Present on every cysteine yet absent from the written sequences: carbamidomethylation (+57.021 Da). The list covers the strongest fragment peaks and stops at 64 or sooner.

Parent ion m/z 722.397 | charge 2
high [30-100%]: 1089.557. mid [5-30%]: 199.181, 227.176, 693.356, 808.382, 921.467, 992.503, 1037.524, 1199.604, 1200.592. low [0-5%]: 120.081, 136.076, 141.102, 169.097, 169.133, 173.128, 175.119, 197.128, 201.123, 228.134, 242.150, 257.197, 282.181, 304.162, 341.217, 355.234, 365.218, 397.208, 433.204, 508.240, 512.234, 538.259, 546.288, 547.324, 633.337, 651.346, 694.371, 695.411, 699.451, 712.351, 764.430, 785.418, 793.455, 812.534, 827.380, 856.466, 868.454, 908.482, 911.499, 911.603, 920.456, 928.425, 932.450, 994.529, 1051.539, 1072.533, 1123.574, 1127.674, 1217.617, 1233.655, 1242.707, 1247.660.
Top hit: LLQPALDFLEER
Confidence: 99%
PTMs: none
Molecular formula: C66H106N16O20
Explained intensity: 70%
Cleavages seen: 10 of 11
Neutral mass: 1442.779 Da
Fragment ions:
immonium F 120.08
int(PA-CO) 141.10
int(PA) 169.10
y1+ 175.12
a2+ 199.18
b2+ 227.18
int(LQ) 242.15
int(PAL) 282.18
y2+ 304.16
b3+ 355.23
int(PALD) 397.21
y3+ 433.20
y4+ 546.29
y5+ 693.36
y6+ 808.38
y7+ 921.47
y8+ 992.50
y9-NH3+ 1072.53
y9+ 1089.56
y10-H2O+ 1199.60
y10-NH3+ 1200.59
y10+ 1217.62

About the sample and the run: Proteolysis: trypsin. Instrument used: Orbitrap Exploris 480.